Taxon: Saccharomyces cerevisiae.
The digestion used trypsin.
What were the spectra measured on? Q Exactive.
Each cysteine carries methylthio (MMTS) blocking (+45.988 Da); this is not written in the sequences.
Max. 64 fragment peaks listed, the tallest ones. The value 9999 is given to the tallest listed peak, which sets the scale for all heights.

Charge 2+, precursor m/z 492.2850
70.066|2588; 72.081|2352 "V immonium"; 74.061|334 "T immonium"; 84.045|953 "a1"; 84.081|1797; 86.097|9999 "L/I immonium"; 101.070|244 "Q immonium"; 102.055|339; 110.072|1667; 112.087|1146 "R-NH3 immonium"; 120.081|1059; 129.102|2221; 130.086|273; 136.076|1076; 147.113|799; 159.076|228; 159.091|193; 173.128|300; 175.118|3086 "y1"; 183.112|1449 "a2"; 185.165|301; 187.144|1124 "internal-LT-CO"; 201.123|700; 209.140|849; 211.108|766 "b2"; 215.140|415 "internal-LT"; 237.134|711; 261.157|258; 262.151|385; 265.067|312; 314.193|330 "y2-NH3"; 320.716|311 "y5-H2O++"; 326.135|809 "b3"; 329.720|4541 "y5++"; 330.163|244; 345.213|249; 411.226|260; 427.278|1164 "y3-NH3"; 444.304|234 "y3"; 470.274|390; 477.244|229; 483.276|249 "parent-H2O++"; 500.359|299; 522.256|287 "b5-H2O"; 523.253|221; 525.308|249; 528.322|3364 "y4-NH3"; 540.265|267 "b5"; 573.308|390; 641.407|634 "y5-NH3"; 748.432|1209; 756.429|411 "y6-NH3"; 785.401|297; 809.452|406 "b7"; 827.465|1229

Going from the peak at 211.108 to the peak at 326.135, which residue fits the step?
The gap comes to 115.027. The residue that fits is aspartate (D), residue mass 115.027.

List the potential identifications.
1. (pyro)-QVDLTLRR (prob. 0.90)

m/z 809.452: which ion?
Peak at m/z 809.452, assigned b7: the first 7 residues (QVDLTLR), charge 1+.